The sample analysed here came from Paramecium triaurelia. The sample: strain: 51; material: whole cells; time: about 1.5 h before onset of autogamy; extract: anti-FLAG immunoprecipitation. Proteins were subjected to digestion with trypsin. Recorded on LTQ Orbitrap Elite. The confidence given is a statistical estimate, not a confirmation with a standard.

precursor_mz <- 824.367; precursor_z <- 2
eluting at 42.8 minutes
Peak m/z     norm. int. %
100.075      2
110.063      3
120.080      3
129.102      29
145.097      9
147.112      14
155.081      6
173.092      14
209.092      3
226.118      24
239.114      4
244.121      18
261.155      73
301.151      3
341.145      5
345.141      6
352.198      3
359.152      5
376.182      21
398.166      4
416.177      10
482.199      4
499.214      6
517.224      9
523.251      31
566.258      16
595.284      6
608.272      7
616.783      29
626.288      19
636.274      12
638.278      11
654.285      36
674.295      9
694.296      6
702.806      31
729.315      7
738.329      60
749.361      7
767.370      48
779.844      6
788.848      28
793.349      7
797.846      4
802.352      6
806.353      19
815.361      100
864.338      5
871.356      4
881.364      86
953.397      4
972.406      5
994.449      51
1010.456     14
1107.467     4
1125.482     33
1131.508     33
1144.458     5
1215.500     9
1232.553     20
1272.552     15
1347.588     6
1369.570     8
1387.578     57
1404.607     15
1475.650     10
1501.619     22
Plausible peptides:
#1 ATAGDTHLGGEDFDNK, probability 99%
Mods: none | Formula: C68H102N20O28 | Explained intensity: 91% | Order taken from the database: G9-E11
Peak identities: 147.112: y1; 261.155: y2; 376.182: y3; 523.251: y4; 638.278: y5; 881.364: y8; 994.449: y9; 1131.508: y10; 566.258: y10(2+); 1232.553: y11; 616.783: y11(2+); 1347.588: y12; 674.295: y12(2+); 1404.607: y13; 702.806: y13(2+); 1475.650: y14; 738.329: y14(2+); 788.848: y15(2+); 173.092: b2; 301.151: b4; 416.177: b5; 517.224: b6; 654.285: b7; 767.370: b8; 1010.456: b11; 1125.482: b12; 1272.552: b13; 1387.578: b14; 694.296: b14(2+); 1501.619: b15; 129.102: y1-H2O; 864.338: y8-NH3; 608.272: y11-NH3(2+); 729.315: y14-H2O(2+); 779.844: y15-H2O(2+); 155.081: b2-H2O; 226.118: b3-H2O; 398.166: b5-H2O; 499.214: b6-H2O; 636.274: b7-H2O; 749.361: b8-H2O; 1107.467: b12-H2O; 1369.570: b14-H2O; 145.097: a2; 626.288: a7; 815.361: p-H2O(2+); 239.114: internal-TH; 345.141: internal-TAGD; 352.198: internal-THL; 120.080: imm F